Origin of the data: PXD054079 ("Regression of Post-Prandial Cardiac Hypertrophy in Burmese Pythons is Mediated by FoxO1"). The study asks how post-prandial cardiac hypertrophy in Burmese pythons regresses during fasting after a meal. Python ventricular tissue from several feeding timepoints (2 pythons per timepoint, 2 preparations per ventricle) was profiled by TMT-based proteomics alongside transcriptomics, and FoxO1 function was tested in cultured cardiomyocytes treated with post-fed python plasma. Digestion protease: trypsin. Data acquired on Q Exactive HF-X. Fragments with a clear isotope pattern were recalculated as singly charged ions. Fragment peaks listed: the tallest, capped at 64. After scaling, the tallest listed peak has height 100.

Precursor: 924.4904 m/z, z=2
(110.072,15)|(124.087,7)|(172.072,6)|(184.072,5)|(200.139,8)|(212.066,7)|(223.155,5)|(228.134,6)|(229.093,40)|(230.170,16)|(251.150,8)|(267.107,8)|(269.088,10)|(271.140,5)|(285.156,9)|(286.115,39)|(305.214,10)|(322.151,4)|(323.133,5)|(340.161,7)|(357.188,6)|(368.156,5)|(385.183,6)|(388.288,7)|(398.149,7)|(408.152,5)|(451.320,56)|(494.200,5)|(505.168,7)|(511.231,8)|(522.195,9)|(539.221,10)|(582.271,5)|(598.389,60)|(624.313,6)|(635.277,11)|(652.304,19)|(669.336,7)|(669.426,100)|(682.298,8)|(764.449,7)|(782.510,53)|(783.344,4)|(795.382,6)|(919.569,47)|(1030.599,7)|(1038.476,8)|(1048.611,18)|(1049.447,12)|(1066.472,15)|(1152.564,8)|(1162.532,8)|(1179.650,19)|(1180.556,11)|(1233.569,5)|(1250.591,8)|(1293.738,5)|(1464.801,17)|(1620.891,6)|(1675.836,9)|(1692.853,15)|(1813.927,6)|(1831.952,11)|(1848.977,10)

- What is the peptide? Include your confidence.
  NNGVGNLMEHLAFK[TMTpro] 99%

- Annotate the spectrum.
  * 451.32 = y1 +K[TMTpro]
* 598.39 = y2 +F
* 669.43 = y3 +A
* 782.51 = y4 +L
* 919.57 = y5 +H
* 1048.61 = y6 +E
* 1179.65 = y7 +M
* 229.09 = b2 +NN
* 286.12 = b3 +G
* 385.18 = b4 +V
* 669.34 = b7 +GNL
* 1066.47 = b10 +MEH
* 1250.59 = b12 +LA
* 1030.60 = y6-H2O
* 212.07 = b2-NH3
* 269.09 = b3-NH3
* 368.16 = b4-NH3
* 539.22 = b6-NH3
* 652.30 = b7-NH3
* 783.34 = b8-NH3
* 1049.45 = b10-NH3
* 1162.53 = b11-NH3
* 1233.57 = b12-NH3
* 357.19 = a4
* 1038.48 = a10
* 172.07 = internal NG
* 200.14 = internal NL-CO
* 223.16 = internal HL-CO
* 228.13 = internal NL
* 251.15 = internal HL
* 267.11 = internal EH
* 271.14 = internal NGV
* 285.16 = internal GNL
* 398.15 = internal MEH
* 511.23 = internal LMEH
* 110.07 = Imm-H
* 305.21 = intact tag